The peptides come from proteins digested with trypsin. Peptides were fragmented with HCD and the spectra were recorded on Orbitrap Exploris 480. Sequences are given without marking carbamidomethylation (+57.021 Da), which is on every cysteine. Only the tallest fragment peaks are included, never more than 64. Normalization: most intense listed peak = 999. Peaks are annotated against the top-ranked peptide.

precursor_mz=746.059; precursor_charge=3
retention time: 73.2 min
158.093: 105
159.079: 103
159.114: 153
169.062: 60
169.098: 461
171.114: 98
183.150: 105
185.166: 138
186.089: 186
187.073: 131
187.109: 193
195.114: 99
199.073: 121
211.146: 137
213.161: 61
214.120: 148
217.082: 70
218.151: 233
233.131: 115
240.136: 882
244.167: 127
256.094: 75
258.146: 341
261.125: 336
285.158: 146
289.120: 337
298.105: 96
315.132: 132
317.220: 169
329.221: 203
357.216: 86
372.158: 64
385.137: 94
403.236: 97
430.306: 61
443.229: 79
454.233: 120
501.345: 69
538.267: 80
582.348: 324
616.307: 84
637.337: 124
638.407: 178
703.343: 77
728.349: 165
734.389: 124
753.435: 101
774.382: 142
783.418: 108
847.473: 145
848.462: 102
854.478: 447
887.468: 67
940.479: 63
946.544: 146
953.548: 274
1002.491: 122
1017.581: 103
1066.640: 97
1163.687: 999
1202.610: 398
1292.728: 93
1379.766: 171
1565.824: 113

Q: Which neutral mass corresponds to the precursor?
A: 2235.155 Da, found by subtracting 1.00728 from the m/z and multiplying the difference by 3.

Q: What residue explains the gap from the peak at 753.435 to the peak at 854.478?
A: The difference is 101.043, which corresponds to threonine (T), residue mass 101.048.

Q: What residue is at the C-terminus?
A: Lysine, i.e. K.

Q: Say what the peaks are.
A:
* 218.15 = y2 +AK
* 317.22 = y3 +V
* 159.11 = y3++
* 430.31 = y4 +I
* 501.35 = y5 +A
* 638.41 = y6 +H
* 753.44 = y7 +D
* 854.48 = y8 +T
* 953.55 = y9 +V
* 1066.64 = y10 +L
* 1163.69 = y11 +P
* 582.35 = y11++
* 1292.73 = y12 +E
* 1379.77 = y13 +S
* 1565.82 = y15 +GE
* 783.42 = y15++
* 940.48 = y18++ +NAE
* 187.11 = b2 +VS
* 258.15 = b3 +A
* 357.22 = b4 +V
* 169.10 = b2-H2O
* 240.14 = b3-H2O
* 454.23 = b5-NH3
* 329.22 = a4
* 158.09 = NA-CO internal
* 159.08 = SA internal
* 169.06 = EG-H2O internal
* 171.11 = AV internal
* 183.15 = PL-CO internal
* 185.17 = LV-CO internal
* 186.09 = NA internal
* 187.07 = EG internal
* 199.07 = ES-H2O internal
* 211.15 = PL internal
* 213.16 = LV internal
* 214.12 = VN internal
* 217.08 = ES internal
* 285.16 = AVN internal
* 315.13 = NAE internal

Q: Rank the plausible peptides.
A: VSAVNAEGESEPLVTDHAIVAK (99%)

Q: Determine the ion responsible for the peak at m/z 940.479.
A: The peak at m/z 940.479 is assigned to y18++, which represents the last 18 residues (NAEGESEPLVTDHAIVAK), charge 2+.

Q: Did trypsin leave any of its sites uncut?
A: Missed sites: 0.

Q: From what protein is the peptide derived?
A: Hemolin (A0A8R2M820), residues 5807 to 5828 (other genes whose proteins hold it: 1).

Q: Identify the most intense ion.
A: m/z 1163.687 = y11; the last 11 residues (PLVTDHAIVAK), charge 1+.